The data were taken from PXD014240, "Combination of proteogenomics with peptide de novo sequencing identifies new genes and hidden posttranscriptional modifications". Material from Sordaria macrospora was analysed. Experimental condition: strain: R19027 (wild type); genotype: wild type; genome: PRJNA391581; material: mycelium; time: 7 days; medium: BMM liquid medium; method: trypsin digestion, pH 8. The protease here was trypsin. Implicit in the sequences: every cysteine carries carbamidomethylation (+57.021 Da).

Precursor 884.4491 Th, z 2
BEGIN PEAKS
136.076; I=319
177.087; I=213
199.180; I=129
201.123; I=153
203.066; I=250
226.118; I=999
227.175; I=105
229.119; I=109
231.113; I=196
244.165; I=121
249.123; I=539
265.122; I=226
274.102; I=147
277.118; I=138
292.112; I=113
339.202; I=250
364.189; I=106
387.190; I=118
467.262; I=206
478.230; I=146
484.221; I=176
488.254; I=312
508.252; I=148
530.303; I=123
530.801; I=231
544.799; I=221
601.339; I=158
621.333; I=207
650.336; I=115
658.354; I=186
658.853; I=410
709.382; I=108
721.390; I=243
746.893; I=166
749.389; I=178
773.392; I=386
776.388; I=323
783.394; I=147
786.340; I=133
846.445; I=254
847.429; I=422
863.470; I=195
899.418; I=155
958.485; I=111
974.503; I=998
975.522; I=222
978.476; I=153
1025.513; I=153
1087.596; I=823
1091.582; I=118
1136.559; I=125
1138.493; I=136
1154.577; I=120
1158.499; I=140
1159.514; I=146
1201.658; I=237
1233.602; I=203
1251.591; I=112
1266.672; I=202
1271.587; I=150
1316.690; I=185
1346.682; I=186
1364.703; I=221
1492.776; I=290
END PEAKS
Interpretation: EFPQLQLEHQLIDSA
P(correct): 85%
Runners-up: none close
Mass error: -0.2 ppm
Intensity explained: 17%
Backbone bonds with an ion: 6 of 14
Residues the ladder does not order: E1-F2, P3-Q4, L5-Q6, L7-E8, H9-I12, S14-A15
Assigned peaks: 177.087 y2+ | 249.123 a2+ | 274.102 y3-H2O+ | 277.118 b2+ | 292.112 y3+ | 387.190 y4-H2O+ | 484.221 b4-H2O+ | 783.394 y7+ | 1025.513 y9+ | 1136.559 y10-NH3+ | 1233.602 b10-NH3+ | 1266.672 y11+ | 1346.682 b11-NH3+